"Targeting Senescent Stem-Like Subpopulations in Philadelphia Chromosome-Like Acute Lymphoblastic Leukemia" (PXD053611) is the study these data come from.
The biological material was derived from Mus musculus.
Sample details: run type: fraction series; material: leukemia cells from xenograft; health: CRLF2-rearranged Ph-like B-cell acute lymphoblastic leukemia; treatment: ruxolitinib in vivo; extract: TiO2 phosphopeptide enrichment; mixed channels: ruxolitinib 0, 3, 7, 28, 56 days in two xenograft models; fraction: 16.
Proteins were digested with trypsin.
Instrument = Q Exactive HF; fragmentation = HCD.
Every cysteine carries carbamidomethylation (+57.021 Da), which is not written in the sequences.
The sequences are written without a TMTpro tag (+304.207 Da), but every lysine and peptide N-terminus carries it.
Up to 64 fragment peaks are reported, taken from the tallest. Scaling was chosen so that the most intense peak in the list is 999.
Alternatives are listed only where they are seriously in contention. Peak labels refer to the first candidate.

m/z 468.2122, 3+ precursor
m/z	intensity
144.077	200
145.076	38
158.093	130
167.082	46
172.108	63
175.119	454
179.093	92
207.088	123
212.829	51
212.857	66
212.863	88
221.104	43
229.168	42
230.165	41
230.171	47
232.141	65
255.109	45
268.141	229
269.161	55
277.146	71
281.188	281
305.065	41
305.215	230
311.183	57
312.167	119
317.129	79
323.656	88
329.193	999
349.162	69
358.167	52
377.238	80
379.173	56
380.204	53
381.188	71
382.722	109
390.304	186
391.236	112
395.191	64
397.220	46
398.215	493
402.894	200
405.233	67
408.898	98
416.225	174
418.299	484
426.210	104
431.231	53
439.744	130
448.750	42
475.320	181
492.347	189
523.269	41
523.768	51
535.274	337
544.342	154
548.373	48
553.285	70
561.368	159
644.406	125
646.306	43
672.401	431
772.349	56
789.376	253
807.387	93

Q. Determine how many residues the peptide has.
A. Length: 9 residues.

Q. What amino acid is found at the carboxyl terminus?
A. R = arginine.

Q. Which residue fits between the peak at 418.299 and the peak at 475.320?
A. The interval measures 57.021 and matches glycine (G), residue mass 57.021.

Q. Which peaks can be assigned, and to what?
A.
175.119 → y1 +R
232.141 → y2 +G
329.193 → y3 +P
317.129 → y5^2 +HS[+79.9663]
418.299 → b1 +L
475.320 → b2 +G
158.093 → y1-NH3
311.183 → y3-H2O
312.167 → y3-NH3
398.215 → y4-H3PO4
535.274 → y5-H3PO4
268.141 → y5-H3PO4^2
544.342 → b3-H3PO4
672.401 → b4-H3PO4
405.233 → b5-H3PO4^2
390.304 → a1
305.065 → int(HS[+79.9663])
305.215 → cleaved tag

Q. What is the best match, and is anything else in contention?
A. LGS[+79.9663]QHS[+79.9663]PGR
Probability: 0.99